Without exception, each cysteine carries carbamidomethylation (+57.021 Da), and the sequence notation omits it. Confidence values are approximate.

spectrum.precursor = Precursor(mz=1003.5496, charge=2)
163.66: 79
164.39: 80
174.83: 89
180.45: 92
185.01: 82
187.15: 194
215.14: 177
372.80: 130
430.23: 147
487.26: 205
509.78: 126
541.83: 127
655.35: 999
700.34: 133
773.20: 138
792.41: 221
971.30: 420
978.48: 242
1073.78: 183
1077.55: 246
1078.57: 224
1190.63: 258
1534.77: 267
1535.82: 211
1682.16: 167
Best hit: TLASVCALLVWHPAGPGEK [probable]
Chemical formula: C91H144N24O25S | Calculated mass: 2005.0455 Da | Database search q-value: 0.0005
Assigned peaks:
187.15: a2
215.14: b2
430.23: y4
487.26: y5
655.35: y7
792.41: y8
978.48: y9
1077.55: y10
1190.63: y11
1534.77: y14

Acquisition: Digestion enzyme: trypsin. The spectra were recorded on Q Exactive.